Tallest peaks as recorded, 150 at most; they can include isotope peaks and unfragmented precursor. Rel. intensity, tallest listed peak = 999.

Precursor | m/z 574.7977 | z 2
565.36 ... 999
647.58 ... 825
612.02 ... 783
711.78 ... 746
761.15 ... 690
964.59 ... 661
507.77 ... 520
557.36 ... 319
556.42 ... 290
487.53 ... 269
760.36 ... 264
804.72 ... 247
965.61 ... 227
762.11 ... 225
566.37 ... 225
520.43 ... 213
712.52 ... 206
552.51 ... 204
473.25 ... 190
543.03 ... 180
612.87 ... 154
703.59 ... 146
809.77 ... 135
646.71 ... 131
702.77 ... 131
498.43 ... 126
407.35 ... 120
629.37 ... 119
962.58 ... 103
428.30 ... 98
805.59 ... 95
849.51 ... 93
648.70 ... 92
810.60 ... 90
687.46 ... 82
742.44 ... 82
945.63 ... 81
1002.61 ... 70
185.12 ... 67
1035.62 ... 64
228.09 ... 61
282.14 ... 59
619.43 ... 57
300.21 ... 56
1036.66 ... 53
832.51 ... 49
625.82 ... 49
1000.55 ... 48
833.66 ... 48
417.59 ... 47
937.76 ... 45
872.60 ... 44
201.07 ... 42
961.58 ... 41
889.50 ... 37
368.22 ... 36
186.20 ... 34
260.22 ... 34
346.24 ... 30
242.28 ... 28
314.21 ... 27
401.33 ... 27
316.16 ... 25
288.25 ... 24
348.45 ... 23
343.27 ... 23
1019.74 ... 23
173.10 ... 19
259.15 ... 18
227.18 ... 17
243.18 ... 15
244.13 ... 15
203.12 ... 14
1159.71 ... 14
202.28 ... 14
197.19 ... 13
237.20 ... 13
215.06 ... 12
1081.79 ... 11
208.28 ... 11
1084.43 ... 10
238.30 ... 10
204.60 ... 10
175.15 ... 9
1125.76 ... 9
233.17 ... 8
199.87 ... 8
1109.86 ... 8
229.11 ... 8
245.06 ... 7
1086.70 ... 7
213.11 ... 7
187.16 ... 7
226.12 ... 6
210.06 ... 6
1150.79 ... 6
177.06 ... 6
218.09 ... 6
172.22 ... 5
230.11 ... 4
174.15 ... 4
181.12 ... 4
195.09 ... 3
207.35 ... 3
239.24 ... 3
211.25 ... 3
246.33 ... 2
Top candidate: IADDDVIM(+15.99)IK
Confidence in the match: confident
Modified residues: oxidation on M8
Elemental formula: C49H85N11O18S
Bond coverage: 8 of 9
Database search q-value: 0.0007
Observed mass: 1147.581 Da
Order not shown by the fragments: none
Fragment assignments: 185.12 is b2 | 242.28 is y2-18 | 260.22 is y2 | 282.14 is b3-18 | 300.21 is b3 | 407.35 is y3 | 520.43 is y4 | 565.36 is p-18^2+ | 619.43 is y5 | 629.37 is b6 | 742.44 is b7 | 832.51 is y7-17 | 849.51 is y7 | 889.50 is b8 | 964.59 is y8 | 965.61 is y8 isotope | 1002.61 is b9 | 1035.62 is y9 | 1036.66 is y9 isotope

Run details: Organism: Populus tremula x Populus alba. Leaf extract chitin magnetic-bead pull-down, SDS-PAGE, excised gel region in-gel trypsin digest, C18 stage tip; nanoLC on Acclaim PepMap RSLC, Orbitrap Velos Pro, data-dependent top15 CID in ion trap (MaxQuant peak lists). Experimental condition: strain: INRA 717-1B4; material: leaf; extract: chitin bead affinity pull-down, SDS-PAGE gel slice in-gel tryptic digest. Proteins were digested with trypsin. These spectra were measured on LTQ Orbitrap Velos. Fragment masses are of low resolution, good to about 0.5 m/z.